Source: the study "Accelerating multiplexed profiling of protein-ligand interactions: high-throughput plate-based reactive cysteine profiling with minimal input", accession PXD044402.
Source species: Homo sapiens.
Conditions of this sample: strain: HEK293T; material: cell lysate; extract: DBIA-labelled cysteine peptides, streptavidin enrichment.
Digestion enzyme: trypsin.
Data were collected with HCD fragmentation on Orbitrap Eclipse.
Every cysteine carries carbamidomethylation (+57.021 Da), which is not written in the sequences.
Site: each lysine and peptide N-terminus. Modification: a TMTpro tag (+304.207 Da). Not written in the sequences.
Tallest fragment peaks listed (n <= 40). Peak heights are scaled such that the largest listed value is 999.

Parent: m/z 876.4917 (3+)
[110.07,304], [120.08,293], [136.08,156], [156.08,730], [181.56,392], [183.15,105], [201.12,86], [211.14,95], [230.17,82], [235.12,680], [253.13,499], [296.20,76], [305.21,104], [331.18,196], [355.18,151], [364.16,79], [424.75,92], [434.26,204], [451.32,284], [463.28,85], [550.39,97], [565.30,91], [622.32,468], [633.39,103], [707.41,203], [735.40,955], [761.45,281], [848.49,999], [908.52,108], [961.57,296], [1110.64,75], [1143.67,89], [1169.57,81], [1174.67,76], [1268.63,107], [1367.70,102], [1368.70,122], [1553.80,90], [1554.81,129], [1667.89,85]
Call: EMGLLLLSVVVTSRPEAFQPH [99%]
Elemental formula: C113[13C]7H196N28[15N]2O33S
Monoisotopic mass: 2626.4477 Da
Specificity: one end was not made by the enzyme
Residues whose order the peaks leave open: S8-V9, T12-Q19
Labelled peaks: imm(H) = 110.07, imm(F) = 120.08, y1 = 156.08, internal-LS = 201.12, y2-H2O = 235.12, y2 = 253.13, cleaved tag = 305.21, y3-NH3 = 364.16, b1 = 434.26, b2 = 565.30, b3 = 622.32, a4 = 707.41, b4 = 735.40, b5 = 848.49, b6 = 961.57, b8-H2O = 1143.67, y10 = 1169.57, y11 = 1268.63, y12 = 1367.70, y12 iso1 = 1368.70, y14 = 1553.80, y14 iso1 = 1554.81